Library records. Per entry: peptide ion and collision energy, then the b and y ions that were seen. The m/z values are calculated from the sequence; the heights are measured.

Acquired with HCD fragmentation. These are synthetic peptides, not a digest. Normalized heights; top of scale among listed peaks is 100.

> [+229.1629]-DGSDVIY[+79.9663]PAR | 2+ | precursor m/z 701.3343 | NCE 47
175.119 53% (y1)
246.156 2% (y2)
343.209 24% (y3)
345.197 16% (b1)
402.219 4% (b2)
489.251 8% (b3)
586.238 10% (y4)
604.278 100% (b4)
699.323 4% (y5)
703.346 39% (b5)
798.391 12% (y6)
816.430 13% (b6)
913.418 1% (y7)
1057.471 3% (y9)

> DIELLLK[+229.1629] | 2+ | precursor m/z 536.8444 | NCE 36
229.118 50% (b2)
358.161 61% (b3)
376.276 68% (y1)
471.245 15% (b4)
489.360 100% (y2)
602.444 65% (y3)
715.528 22% (y4)
844.570 12% (y5)

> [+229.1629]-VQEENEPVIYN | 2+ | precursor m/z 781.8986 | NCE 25
133.061 20% (y1)
296.124 100% (y2)
329.239 9% (b1)
409.208 17% (y3)
457.297 6% (b2)
586.340 6% (b3)
605.329 21% (y5)
715.382 13% (b4)
734.372 4% (y6)
829.425 15% (b5)
958.468 95% (b6)
1055.521 2% (b7)
1154.589 66% (b8)
1267.673 46% (b9)
1430.736 2% (b10)

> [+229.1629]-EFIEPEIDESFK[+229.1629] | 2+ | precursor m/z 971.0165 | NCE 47
359.213 100% (b1)
376.276 15% (y1)
506.281 53% (b2)
523.344 6% (y2)
610.376 5% (y3)
619.365 12% (b3)
739.419 4% (y4)
748.408 8% (b4)
854.446 1% (y5)

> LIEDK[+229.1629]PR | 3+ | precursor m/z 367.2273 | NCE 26
175.119 7% (y1)
227.175 4% (b2)
272.172 3% (y2)
315.218 30% (y3^2+)
372.732 10% (y4^2+)
437.253 100% (y5^2+)
493.795 48% (y6^2+)

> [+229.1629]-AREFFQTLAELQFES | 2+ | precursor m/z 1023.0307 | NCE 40
106.050 3% (y1)
235.092 2% (y2)
301.207 4% (b1)
457.308 6% (b2)
555.301 70% (b7^2+)
586.351 5% (b3)
611.843 73% (b8^2+)
647.361 80% (b9^2+)
711.883 100% (b10^2+)
733.419 3% (b4)
768.425 10% (b11^2+)
832.454 4% (b12^2+)
880.488 6% (b5)
1008.546 8% (b6)
1109.594 11% (b7)
1222.678 4% (b8)
1293.715 6% (b9)
1422.758 14% (b10)

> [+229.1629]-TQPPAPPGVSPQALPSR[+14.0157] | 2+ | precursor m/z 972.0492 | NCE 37
189.135 15% (y1)
331.218 50% (b1)
373.219 10% (y3)
459.276 100% (b2)
486.303 3% (y4)
556.329 10% (b3)
557.341 7% (y5)
561.817 5% (y11^2+)
610.343 34% (y12^2+)
653.382 4% (b4)
724.419 35% (b5)
742.915 33% (y15^2+)
782.452 12% (y7)
869.484 6% (y8)
968.552 2% (y9)
975.546 2% (b8)
1025.574 4% (y10)
1074.615 4% (b9)
1122.627 12% (y11)
1161.646 5% (b10)
1219.679 35% (y12)
1290.716 6% (y13)
1387.769 17% (y14)
1484.822 33% (y15)
1612.881 2% (y16)

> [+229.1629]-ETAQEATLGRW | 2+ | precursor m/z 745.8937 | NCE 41
205.097 16% (y1)
359.213 67% (b1)
361.198 8% (y2)
418.220 10% (y3)
460.260 42% (b2)
531.304 77% (y4)
632.352 13% (y5)
643.849 19% (b10^2+)
659.356 90% (b4)
703.389 50% (y6)
788.399 100% (b5)
832.431 15% (y7)
859.436 64% (b6)
960.490 69% (y8)
1031.527 26% (y9)
1073.568 8% (b8)
1130.589 19% (b9)
1132.575 49% (y10)

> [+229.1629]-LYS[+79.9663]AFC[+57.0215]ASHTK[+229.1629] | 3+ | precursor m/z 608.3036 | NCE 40
307.695 18% (y3^2+)
343.254 25% (b1)
351.211 7% (y4^2+)
376.276 57% (y1)
386.729 4% (y5^2+)
466.745 5% (y6^2+)
477.323 100% (y2)
506.318 13% (b2)
540.279 3% (y7^2+)
575.797 1% (y8^2+)
614.382 27% (y3)
701.414 20% (y4)
744.353 2% (b4)
772.451 11% (y5)
891.422 5% (b5)
932.482 5% (y6)
1079.551 1% (y7)